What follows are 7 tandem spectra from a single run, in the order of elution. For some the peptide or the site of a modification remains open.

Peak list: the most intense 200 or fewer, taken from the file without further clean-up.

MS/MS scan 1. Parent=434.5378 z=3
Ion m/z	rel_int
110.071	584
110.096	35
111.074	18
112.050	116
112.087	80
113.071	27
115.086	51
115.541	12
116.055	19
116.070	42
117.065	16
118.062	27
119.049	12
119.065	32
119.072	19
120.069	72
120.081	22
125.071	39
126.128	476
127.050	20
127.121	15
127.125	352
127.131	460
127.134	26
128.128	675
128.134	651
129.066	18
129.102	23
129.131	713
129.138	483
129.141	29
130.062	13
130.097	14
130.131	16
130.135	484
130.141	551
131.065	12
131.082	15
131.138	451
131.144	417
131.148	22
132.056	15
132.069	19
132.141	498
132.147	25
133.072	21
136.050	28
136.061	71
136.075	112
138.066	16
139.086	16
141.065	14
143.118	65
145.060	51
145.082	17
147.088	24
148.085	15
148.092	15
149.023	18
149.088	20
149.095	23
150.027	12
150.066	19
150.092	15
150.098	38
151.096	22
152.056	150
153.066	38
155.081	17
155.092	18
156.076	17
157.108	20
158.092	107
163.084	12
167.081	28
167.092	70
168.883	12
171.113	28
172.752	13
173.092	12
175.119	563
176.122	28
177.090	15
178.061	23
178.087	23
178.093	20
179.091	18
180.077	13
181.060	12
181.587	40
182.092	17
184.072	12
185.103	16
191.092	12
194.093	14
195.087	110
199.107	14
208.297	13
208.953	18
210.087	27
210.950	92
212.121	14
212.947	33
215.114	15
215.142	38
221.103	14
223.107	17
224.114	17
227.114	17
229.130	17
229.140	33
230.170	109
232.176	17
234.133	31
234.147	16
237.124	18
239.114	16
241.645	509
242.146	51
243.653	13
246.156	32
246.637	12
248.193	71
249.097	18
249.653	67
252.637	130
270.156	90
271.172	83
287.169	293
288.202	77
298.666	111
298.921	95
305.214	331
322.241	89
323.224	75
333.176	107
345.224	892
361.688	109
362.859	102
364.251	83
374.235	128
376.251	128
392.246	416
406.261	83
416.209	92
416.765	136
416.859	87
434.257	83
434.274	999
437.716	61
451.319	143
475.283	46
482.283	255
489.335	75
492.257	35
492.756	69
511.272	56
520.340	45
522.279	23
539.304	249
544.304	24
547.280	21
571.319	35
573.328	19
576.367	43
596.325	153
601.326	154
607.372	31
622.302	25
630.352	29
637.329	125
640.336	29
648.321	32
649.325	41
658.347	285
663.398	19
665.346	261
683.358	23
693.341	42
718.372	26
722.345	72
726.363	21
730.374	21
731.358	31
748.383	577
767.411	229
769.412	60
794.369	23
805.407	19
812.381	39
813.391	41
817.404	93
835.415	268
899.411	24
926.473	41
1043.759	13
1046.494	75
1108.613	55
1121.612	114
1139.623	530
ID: (+304.21)-SM(+15.99)S(+79.97)GGHGLR
Assignment confidence: 0.99
Precursor mass error: -0.3 ppm
Matched intensity: 55%
Order taken from the database: M2-S3
Matched peaks:
110.071  immonium H
111.074  immonium H M+1
112.087  immonium R-NH3
126.128  reporter
127.121  reporter
127.125  reporter
127.131  reporter
127.134  reporter
128.128  reporter
128.134  reporter
129.131  reporter
129.138  reporter
129.141  reporter
130.131  reporter
130.135  reporter
130.141  reporter
131.138  reporter
131.144  reporter
131.148  reporter
132.141  reporter
132.147  reporter
157.108  y1-H2O
158.092  y1-NH3
175.119  y1
176.122  y1 M+1
241.645  y4²⁺
242.146  y4²⁺ M+1
270.156  y5²⁺
288.202  y2
298.666  y6²⁺
305.214  tag ion
333.176  y7-H3PO4²⁺
345.224  y3
364.251  a1
392.246  b1
475.283  b2-CH4SO
482.283  y4
522.279  y5-NH3
539.304  y5
596.325  y6
665.346  y7-H3PO4
722.345  b5-H3PO4
812.381  y8-H3PO4
Likely co-fragmented peptide: (+304.21)-ALSSQHQAR (3+), giving y2 246.156, b2 489.335, y4 511.272, b3 576.367, b4 663.398, y6 726.363, y7 813.391, y8 926.473

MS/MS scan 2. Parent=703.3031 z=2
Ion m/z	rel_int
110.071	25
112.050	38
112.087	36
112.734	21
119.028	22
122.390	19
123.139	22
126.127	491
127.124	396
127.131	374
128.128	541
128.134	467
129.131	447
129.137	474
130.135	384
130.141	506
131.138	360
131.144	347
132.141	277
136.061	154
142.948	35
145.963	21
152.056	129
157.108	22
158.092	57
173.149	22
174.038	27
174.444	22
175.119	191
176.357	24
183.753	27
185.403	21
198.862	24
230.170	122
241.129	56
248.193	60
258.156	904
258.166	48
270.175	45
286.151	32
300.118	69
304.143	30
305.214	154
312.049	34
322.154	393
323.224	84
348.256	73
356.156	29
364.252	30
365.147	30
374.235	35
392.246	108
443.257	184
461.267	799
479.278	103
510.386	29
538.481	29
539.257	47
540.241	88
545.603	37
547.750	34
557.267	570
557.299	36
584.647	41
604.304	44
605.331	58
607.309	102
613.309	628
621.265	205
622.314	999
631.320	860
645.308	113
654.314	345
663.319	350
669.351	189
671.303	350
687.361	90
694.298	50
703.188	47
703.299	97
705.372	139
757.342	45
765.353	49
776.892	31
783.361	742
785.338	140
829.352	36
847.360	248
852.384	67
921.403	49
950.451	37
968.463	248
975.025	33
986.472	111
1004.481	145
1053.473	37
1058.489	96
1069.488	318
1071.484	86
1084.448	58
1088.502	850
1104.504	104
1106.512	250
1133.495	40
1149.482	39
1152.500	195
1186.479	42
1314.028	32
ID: (+304.21)-SS(+79.97)PEPSDM(+15.99)R
Assignment confidence: 0.98
Precursor mass error: -0.0 ppm
Matched intensity: 57%
Order taken from the database: P3-E4, P5-D7
Matched peaks:
112.087  immonium R-NH3
126.127  reporter
127.124  reporter
127.131  reporter
128.128  reporter
128.134  reporter
129.131  reporter
129.137  reporter
130.135  reporter
130.141  reporter
131.138  reporter
131.144  reporter
132.141  reporter
157.108  y1-H2O
158.092  y1-NH3
175.119  y1
258.156  y2-CH4SO
300.118  internal-PSD
304.143  y2-H2O
305.214  tag ion
322.154  y2
364.252  a1
392.246  b1
461.267  b2-H3PO4
557.267  y5-CH4SO
621.265  y5
654.314  prec-H3PO4²⁺
671.303  prec-CH4SO²⁺
687.361  b4-H3PO4
694.298  prec-H2O²⁺
703.299  prec²⁺
757.342  a4
783.361  y7-CH4SO
785.338  b4
829.352  y7-H2O
847.360  y7
986.472  b7-H3PO4
1084.448  b7

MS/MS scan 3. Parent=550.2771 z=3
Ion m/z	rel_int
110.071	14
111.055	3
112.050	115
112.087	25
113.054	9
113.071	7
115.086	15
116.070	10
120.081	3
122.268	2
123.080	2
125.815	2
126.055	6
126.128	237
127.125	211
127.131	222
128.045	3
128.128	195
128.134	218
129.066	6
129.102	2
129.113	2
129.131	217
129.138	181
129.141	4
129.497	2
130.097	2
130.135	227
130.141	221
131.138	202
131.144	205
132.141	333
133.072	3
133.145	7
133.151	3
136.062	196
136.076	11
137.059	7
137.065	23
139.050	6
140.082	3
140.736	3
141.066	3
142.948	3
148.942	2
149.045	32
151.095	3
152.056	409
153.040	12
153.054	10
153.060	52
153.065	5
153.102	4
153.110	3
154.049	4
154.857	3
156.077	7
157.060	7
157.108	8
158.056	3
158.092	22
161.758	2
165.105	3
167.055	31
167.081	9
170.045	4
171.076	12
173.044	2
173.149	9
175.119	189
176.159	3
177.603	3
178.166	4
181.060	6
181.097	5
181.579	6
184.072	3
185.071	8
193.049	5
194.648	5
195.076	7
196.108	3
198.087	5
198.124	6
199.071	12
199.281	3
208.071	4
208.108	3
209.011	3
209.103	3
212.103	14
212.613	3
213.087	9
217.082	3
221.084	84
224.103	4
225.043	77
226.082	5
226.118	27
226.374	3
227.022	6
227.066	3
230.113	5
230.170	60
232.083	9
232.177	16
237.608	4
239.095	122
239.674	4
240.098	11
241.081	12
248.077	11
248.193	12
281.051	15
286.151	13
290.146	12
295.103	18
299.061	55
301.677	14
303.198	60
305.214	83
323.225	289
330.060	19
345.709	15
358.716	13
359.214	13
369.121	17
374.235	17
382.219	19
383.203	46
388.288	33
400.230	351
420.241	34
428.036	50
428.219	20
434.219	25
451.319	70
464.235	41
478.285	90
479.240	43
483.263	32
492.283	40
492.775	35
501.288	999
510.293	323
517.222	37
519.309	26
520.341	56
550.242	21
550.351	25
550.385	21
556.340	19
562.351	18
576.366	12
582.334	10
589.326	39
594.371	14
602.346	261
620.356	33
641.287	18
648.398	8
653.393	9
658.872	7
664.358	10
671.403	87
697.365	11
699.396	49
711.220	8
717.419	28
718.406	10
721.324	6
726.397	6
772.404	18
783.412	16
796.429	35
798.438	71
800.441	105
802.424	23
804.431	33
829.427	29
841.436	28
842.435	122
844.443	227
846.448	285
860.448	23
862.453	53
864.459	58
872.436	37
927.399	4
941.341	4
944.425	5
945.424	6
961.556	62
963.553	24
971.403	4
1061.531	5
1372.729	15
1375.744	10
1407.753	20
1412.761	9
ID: (+304.21)-AEPTPQY(+79.97)RFR
Assignment confidence: 0.75
Other possibilities: (+304.21)-AEPT(+79.97)PQYRFR, probability 0.15
Same sequence; the site is what is uncertain.
Matched peaks (best match):
112.087  immonium R-NH3
120.081  immonium F
126.128  reporter
127.125  reporter
127.131  reporter
128.128  reporter
128.134  reporter
129.113  immonium R
129.131  reporter
129.138  reporter
129.141  reporter
130.135  reporter
130.141  reporter
131.138  reporter
131.144  reporter
132.141  reporter
133.145  reporter
133.151  reporter
136.076  immonium Y
157.108  y1-H2O
158.092  y1-NH3
175.119  y1
305.214  tag ion
478.285  y3
602.346  b3
721.324  y4
800.441  b5

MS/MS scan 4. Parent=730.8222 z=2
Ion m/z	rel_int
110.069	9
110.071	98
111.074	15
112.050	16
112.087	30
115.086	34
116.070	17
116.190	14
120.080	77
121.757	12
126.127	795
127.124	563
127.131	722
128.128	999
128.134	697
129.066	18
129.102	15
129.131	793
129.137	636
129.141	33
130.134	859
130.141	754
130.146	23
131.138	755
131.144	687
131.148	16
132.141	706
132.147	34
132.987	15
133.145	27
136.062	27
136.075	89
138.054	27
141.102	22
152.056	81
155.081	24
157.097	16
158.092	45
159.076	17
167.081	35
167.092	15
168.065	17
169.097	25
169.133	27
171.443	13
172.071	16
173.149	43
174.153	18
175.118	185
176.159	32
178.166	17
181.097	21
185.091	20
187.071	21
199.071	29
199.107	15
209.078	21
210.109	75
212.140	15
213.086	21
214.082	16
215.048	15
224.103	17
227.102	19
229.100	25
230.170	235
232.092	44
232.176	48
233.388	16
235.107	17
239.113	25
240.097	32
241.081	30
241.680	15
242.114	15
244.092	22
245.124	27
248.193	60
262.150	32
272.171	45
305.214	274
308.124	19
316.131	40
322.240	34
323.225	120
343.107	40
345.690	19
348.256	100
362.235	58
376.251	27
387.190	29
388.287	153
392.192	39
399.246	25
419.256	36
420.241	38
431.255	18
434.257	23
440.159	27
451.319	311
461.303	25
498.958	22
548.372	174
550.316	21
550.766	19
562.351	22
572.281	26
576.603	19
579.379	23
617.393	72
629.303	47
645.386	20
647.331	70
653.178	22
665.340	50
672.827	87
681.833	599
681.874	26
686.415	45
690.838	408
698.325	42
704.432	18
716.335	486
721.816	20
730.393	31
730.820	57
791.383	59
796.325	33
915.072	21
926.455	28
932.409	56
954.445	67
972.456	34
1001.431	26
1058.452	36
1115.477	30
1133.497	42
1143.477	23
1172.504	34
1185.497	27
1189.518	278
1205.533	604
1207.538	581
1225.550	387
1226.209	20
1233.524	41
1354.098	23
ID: (+304.21)-GS(+79.97)TDSGYFSR
Assignment confidence: 0.80
Other possibilities: (+304.21)-GSTDS(+79.97)GYFSR, probability 0.15
Same sequence; the site is what is uncertain.
Matched peaks (best match):
112.087  immonium R-NH3
120.080  immonium F
126.127  reporter
127.124  reporter
127.131  reporter
128.128  reporter
128.134  reporter
129.131  reporter
129.137  reporter
129.141  reporter
130.134  reporter
130.141  reporter
130.146  reporter
131.138  reporter
131.144  reporter
131.148  reporter
132.141  reporter
132.147  reporter
133.145  reporter
136.075  immonium Y
158.092  y1-NH3
175.118  y1
245.124  y2-NH3
262.150  y2
305.214  tag ion
308.124  internal-SGY
362.235  b1
392.192  y3-NH3
431.255  b2-H3PO4
572.281  y4
629.303  y5
647.331  b4-H3PO4
681.833  prec-H3PO4²⁺
698.325  y6-H2O
716.335  y6
721.816  prec-H2O²⁺
730.820  prec²⁺
791.383  b6-H3PO4
932.409  y8
954.445  b7-H3PO4
1001.431  y9-H3PO4

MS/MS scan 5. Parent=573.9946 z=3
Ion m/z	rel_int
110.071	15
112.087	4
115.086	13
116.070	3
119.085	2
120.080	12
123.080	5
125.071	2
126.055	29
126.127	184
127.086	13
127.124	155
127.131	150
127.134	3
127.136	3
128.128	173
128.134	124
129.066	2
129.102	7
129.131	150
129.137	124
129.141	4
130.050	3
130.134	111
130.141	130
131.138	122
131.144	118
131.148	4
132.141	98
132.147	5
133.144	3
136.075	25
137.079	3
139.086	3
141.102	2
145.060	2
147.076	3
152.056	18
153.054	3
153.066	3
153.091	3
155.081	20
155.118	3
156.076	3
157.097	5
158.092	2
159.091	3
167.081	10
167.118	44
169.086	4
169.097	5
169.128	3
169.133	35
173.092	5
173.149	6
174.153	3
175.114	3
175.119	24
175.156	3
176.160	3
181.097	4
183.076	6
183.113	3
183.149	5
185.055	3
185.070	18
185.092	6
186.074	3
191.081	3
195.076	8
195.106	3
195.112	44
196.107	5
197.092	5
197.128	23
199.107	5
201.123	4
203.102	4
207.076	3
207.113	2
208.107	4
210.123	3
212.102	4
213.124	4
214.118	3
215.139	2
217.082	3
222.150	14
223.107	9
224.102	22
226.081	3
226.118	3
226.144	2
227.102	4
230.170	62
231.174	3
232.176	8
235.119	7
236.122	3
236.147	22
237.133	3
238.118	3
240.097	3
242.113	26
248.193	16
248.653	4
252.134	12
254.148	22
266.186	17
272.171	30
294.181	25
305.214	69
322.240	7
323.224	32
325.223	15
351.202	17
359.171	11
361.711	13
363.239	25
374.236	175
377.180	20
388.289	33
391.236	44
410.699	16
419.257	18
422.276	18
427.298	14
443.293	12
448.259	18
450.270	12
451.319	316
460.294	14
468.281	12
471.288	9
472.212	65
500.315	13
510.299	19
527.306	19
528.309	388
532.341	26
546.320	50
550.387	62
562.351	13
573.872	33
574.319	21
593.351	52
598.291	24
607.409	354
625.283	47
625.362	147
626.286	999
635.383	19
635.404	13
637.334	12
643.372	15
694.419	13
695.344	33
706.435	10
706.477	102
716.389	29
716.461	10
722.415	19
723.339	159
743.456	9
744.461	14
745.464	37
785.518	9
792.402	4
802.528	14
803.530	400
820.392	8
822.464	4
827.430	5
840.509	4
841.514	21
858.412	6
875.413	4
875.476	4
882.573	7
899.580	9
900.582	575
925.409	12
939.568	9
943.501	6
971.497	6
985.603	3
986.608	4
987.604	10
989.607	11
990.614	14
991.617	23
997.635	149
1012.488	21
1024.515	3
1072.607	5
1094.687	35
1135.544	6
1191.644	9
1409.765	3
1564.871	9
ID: (+304.21)-S(+79.97)PGPPPPVGVK(+304.21)
Assignment confidence: 0.99
Precursor mass error: +0.1 ppm
Matched intensity: 77%
Order taken from the database: P2-G3
Matched peaks:
126.127  reporter
127.086  internal-PG-CO
127.124  reporter
127.131  reporter
127.134  reporter
127.136  reporter
128.128  reporter
128.134  reporter
129.102  internal-VG-CO
129.131  reporter
129.137  reporter
129.141  reporter
130.134  reporter
130.141  reporter
131.138  reporter
131.144  reporter
131.148  reporter
132.141  reporter
132.147  reporter
133.144  reporter
155.081  internal-PG
157.097  internal-VG
167.118  internal-PP-CO
169.133  internal-PV-CO
195.112  internal-PP
197.128  internal-PV
252.134  internal-PGP
254.148  internal-PVG
294.181  internal-PPV
305.214  tag ion
351.202  internal-PPVG
391.236  internal-PPPV
450.270  internal-PPVGV
451.319  y1
471.288  b2-H3PO4
472.212  b1
528.309  b3-H3PO4
550.387  y2
598.291  a3
607.409  y3
625.362  b4-H3PO4
626.286  b3
695.344  a4
706.477  y4
722.415  b5-H3PO4
723.339  b4
803.530  y5
820.392  b5
900.582  y6
997.635  y7
1072.607  b9-H3PO4
1094.687  y8

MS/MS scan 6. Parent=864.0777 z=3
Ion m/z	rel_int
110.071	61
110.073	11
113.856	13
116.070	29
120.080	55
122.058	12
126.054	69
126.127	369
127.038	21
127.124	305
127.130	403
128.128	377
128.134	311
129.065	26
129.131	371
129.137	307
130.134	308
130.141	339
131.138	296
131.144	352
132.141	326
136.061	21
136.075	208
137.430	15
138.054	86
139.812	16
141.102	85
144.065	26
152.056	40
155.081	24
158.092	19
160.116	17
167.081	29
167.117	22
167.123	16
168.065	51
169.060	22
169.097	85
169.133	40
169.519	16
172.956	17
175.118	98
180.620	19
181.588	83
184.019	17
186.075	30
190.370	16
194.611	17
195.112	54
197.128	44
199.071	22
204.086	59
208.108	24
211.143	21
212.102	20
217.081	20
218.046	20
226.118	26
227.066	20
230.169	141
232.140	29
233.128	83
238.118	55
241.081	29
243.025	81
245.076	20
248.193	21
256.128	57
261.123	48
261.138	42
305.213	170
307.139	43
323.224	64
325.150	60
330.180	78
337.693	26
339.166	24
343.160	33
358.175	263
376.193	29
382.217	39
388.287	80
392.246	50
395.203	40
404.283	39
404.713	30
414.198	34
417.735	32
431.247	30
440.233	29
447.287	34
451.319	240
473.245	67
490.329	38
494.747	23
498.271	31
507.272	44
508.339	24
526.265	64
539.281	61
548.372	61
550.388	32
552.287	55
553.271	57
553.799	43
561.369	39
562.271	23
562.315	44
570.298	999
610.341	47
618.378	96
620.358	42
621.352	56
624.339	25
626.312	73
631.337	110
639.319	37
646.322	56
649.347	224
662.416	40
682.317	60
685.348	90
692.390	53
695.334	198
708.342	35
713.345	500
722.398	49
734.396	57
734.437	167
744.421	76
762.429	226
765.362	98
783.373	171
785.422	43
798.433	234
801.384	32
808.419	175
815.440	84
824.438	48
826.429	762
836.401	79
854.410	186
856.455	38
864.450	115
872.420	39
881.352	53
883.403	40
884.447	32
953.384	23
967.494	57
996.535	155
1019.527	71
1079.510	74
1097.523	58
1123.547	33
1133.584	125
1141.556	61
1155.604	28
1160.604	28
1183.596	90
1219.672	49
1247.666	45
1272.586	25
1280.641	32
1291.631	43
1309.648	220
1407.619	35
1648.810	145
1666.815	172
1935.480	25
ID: (+304.21)-SM(+15.99)SSIPPYPASSLAGSS(+79.97)PPGSGR
Assignment confidence: 0.90
Other possibilities: (+304.21)-SM(+15.99)SSIPPYPASSLAGS(+79.97)SPPGSGR, probability 0.10
Same sequence; the site is what is uncertain.
Precursor mass error: +0.2 ppm
Matched intensity: 67%
Order taken from the database: P6-Y8, A10-A14, G15-S17, G20-S21
Matched peaks (best match):
126.127  reporter
127.124  reporter
127.130  reporter
128.128  reporter
128.134  reporter
129.065  internal-AG
129.131  reporter
129.137  reporter
130.134  reporter
130.141  reporter
131.138  reporter
131.144  reporter
132.141  reporter
136.075  immonium Y
141.102  internal-PA-CO
155.081  internal-PG
158.092  y1-NH3
167.117  internal-PP-CO
169.097  internal-PA
175.118  y1
195.112  internal-PP
211.143  internal-IP
232.140  y2
233.128  internal-PY-CO
238.118  internal-PAS-H2O
256.128  internal-PAS
261.123  internal-PY
305.213  tag ion
339.166  internal-PPGS
343.160  internal-PASS
358.175  internal-PPY
376.193  y4
392.246  b1
473.245  y5
526.265  internal-PPYPA
539.281  b2
552.287  y6-H2O
553.271  y6-NH3
562.315  b3-CH4SO
570.298  y6
626.312  b3
639.319  y7-H3PO4
649.347  b4-CH4SO
685.348  a4
695.334  b4-H2O
713.345  b4
762.429  b5-CH4SO
783.373  y9-H3PO4
798.433  a5
808.419  b5-H2O
826.429  b5
854.410  y10-H3PO4
881.352  y9
967.494  y11-H3PO4
1141.556  y13-H3PO4
1155.604  a8
1183.596  b8
1280.641  b9
1309.648  y15-H3PO4
1407.619  y15
1666.815  y18-H3PO4

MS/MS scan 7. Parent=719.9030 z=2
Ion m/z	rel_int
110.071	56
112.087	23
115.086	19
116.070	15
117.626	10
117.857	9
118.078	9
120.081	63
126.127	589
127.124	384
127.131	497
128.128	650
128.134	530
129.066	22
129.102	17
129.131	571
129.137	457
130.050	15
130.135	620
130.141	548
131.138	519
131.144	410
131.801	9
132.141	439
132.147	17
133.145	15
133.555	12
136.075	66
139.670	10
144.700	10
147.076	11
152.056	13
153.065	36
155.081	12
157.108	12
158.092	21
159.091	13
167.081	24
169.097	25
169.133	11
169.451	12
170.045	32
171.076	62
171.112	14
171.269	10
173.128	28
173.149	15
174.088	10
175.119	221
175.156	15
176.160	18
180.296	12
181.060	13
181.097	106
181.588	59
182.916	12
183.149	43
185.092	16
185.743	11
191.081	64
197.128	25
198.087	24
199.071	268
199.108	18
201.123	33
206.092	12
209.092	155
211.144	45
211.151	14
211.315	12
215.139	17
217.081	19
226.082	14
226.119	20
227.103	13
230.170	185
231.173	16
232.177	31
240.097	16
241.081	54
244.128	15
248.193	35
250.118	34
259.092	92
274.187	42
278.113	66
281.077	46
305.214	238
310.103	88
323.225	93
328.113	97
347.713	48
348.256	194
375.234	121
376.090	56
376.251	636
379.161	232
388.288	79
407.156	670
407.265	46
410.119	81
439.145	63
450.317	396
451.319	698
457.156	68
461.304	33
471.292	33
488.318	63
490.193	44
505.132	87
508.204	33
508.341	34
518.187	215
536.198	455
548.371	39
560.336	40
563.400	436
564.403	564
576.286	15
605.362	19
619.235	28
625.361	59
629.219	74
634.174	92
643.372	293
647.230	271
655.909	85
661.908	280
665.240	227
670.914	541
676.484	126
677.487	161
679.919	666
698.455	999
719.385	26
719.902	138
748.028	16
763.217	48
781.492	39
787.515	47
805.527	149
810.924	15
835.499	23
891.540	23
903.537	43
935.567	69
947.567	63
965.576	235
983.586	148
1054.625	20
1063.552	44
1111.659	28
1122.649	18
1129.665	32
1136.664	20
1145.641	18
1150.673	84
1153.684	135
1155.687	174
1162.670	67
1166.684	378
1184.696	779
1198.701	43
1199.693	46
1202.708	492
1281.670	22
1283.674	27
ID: (+304.21)-APST(+79.97)PLLTVR
Assignment confidence: 0.99
Precursor mass error: -0.2 ppm
Matched intensity: 46%
Order taken from the database: P2-S3, P5-L6
Matched peaks:
112.087  immonium R-NH3
126.127  reporter
127.124  reporter
127.131  reporter
128.128  reporter
128.134  reporter
129.131  reporter
129.137  reporter
130.135  reporter
130.141  reporter
131.138  reporter
131.144  reporter
132.141  reporter
132.147  reporter
133.145  reporter
157.108  y1-H2O
158.092  y1-NH3
175.119  y1
274.187  y2
305.214  tag ion
348.256  a1
375.234  y3
376.251  b1
471.292  y4-NH3
488.318  y4
560.336  b3
643.372  b4-H3PO4
670.914  prec-H3PO4²⁺
698.455  y6
719.902  prec²⁺
781.492  y7-H3PO4
965.576  y9-H3PO4
1063.552  y9

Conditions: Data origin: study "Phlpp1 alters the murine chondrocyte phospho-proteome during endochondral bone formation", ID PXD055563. The biological source of the sample is Mus musculus. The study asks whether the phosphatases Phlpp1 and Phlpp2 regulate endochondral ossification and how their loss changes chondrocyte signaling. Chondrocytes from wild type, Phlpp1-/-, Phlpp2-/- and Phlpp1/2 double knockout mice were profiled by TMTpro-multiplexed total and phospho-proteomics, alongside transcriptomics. The sample: material: chondrocytes; extract: phosphopeptide enriched (Fe-NTA); fraction: 11. Proteins were proteolysed with trypsin. Measured on Orbitrap Fusion Lumos.